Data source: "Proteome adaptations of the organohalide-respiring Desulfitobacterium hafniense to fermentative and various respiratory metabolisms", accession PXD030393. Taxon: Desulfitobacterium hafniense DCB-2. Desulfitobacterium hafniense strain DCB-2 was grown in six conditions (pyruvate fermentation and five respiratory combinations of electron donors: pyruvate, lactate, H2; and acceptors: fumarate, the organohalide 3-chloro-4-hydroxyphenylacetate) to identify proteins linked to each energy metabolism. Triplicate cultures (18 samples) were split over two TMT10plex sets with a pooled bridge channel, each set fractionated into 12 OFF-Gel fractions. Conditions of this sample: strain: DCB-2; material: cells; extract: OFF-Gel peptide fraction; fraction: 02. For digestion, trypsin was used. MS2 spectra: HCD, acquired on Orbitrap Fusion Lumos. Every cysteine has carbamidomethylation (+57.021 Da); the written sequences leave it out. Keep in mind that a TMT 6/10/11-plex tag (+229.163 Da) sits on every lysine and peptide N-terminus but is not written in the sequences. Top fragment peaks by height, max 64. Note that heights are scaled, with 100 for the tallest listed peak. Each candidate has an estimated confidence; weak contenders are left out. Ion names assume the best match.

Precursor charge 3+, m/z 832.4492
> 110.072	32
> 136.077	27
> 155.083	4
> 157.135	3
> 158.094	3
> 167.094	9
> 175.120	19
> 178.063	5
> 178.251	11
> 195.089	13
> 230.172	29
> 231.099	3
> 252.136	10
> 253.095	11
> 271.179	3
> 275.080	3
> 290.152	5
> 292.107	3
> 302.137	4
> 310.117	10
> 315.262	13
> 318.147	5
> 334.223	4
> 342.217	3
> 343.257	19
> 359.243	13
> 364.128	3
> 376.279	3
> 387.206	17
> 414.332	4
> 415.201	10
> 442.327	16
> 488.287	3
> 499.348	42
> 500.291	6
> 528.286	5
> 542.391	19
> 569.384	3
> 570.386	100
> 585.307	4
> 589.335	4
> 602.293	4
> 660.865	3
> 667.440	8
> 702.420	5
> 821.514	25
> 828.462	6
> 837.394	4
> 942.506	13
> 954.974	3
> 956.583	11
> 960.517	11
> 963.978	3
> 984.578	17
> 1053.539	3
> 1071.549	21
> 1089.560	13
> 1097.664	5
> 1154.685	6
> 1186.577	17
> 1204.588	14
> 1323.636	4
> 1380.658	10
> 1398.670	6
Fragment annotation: none made
Possible identities: unassigned
Neutral mass: 2494.326 Da